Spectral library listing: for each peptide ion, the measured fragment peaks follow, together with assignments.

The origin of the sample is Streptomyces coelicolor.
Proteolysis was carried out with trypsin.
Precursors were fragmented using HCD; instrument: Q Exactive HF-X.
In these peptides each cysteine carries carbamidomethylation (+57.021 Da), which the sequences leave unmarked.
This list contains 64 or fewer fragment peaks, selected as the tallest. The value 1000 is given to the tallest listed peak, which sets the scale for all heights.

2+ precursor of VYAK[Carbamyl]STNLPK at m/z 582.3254
101.108; I=18 "imm(K)"
102.056; I=21
126.092; I=34
127.087; I=110
129.103; I=166 "y1-H2O"
136.076; I=1000 "imm(Y)"
147.113; I=71 "y1"
175.119; I=26
200.140; I=50
207.113; I=100 "int YA-CO"
211.836; I=18
226.119; I=40
226.155; I=77 "y2-H2O"
235.108; I=65 "int YA"
235.144; I=983 "a2"
243.147; I=52 "int AK[Carbamyl]"
244.137; I=20
244.166; I=531 "y2"
263.139; I=427 "b2"
303.131; I=47 "int STN"
334.176; I=77 "b3"
347.207; I=22
351.204; I=24
357.251; I=59 "y3"
361.664; I=20
388.218; I=25
394.239; I=23
404.211; I=36
406.211; I=27 "int YAK[Carbamyl]"
415.741; I=19 "y7++"
416.213; I=42 "int STNL"
429.756; I=48
471.293; I=36 "y4"
510.270; I=38
511.288; I=115
532.789; I=21 "y9++"
544.312; I=26
560.826; I=85
567.290; I=135
570.291; I=26
572.344; I=92 "y5"
598.327; I=21
606.296; I=23
613.332; I=24
615.349; I=90
641.329; I=74
642.345; I=24 "y6-NH3"
658.352; I=30
659.373; I=427 "y6"
666.357; I=30
722.319; I=26
778.404; I=25
780.406; I=30
787.469; I=115
813.448; I=127 "y7-NH3"
830.471; I=64 "y7"
835.405; I=20
858.506; I=279
877.483; I=19
884.485; I=246 "y8-NH3"
901.509; I=174 "y8"
1021.570; I=41
1047.554; I=65 "y9-NH3"
1064.571; I=22 "y9"
Probability correct: 0.90

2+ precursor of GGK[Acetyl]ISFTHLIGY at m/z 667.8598
110.071; I=112 "imm(H)"
115.050; I=36 "b2"
120.081; I=41 "imm(F)"
126.091; I=747 "imm(K(ac)-NH3)"
129.102; I=19
132.077; I=114
136.076; I=67 "imm(Y)"
143.118; I=63 "imm(K(ac))"
163.111; I=15
165.054; I=31
171.113; I=17 "int IG"
182.081; I=137 "y1"
193.097; I=79
199.180; I=15 "int LI-CO"
223.155; I=21 "int HL-CO"
227.175; I=15 "int LI"
228.134; I=28 "int GK[Acetyl]"
239.101; I=146 "y2"
251.150; I=60 "int HL"
256.201; I=60
257.161; I=18 "a3"
267.145; I=18 "b3-H2O"
285.155; I=1000 "b3"
352.196; I=67 "int THL"
353.221; I=17
359.028; I=32
364.234; I=25 "int HLI"
370.246; I=24 "a4"
372.186; I=27
378.704; I=17
386.181; I=35 "int FTH"
398.240; I=34 "b4"
421.729; I=14
426.721; I=13 "b8-H2O++"
427.211; I=15 "b8-NH3++"
435.726; I=35 "b8++"
445.219; I=35
455.201; I=33
465.280; I=32 "int THLI"
473.214; I=136 "int SFTH"
478.273; I=27
499.265; I=48 "int FTHL"
558.303; I=127
568.287; I=59
586.298; I=321
602.330; I=45 "y5"
612.352; I=25
671.386; I=76
681.373; I=46
699.382; I=254
703.375; I=21 "y6"
756.403; I=45
784.485; I=18
794.453; I=13
812.466; I=50
852.435; I=26 "b8-H2O"
869.482; I=27
870.447; I=66 "b8"
919.463; I=17 "y8-H2O"
937.477; I=84 "y8"
955.536; I=36 "a9"
983.530; I=99 "b9"
1050.562; I=37 "y9"
1096.612; I=33 "b10"
Probability correct: 0.99